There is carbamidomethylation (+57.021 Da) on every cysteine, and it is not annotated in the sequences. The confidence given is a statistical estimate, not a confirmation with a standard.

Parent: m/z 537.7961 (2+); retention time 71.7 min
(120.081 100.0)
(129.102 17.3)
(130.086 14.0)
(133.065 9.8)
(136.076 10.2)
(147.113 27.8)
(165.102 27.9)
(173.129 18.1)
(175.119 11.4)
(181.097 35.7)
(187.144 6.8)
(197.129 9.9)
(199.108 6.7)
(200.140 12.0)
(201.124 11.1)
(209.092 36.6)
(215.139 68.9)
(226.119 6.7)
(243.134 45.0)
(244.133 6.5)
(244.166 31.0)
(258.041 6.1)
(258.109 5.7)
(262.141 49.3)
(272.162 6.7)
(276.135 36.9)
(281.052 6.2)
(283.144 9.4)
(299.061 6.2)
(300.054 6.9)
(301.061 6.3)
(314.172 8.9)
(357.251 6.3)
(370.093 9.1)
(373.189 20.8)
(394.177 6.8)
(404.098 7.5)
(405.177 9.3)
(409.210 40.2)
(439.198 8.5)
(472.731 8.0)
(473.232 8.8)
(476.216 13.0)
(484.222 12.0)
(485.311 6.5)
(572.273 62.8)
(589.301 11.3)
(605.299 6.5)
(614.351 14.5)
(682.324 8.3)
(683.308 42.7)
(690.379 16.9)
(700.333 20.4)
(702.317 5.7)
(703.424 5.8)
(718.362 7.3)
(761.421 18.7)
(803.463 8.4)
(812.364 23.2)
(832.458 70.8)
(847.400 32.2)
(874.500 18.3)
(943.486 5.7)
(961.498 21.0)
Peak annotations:
m/z 120.08: immonium F
m/z 129.10: y(1)-H2O+
m/z 130.09: y(1)-NH3+
m/z 147.11: y(1)+
m/z 215.14: a(2)+
m/z 243.13: b(2)+
m/z 244.17: y(2)+
m/z 258.11: EQ internal
m/z 314.17: b(3)+
m/z 357.25: y(3)+
m/z 405.18: FEQ internal
m/z 476.22: AFEQ internal
m/z 485.31: y(4)+
m/z 572.27: b(5)-H2O+
m/z 614.35: y(5)+
m/z 700.33: b(6)-H2O+
m/z 761.42: y(6)+
m/z 832.46: y(7)+
m/z 943.49: y(8)-H2O+
m/z 961.50: y(8)+
Candidates, best first:
  LEAFEQLPK 99%
Chemical formula: C50H79N11O15; Cleavages seen: 8 of 8; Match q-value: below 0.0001

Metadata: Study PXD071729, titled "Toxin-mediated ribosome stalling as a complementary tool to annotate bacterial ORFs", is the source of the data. Source species: Mycobacterium tuberculosis H37Rv. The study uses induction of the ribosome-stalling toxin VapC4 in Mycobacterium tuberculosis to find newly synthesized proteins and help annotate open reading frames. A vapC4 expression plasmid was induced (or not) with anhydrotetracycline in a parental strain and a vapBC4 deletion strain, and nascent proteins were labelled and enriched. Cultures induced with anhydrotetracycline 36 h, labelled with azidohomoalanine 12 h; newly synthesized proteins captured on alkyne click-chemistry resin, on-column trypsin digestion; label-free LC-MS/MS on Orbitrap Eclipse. The peptides result from digestion with trypsin. Instrument of acquisition: Orbitrap Eclipse.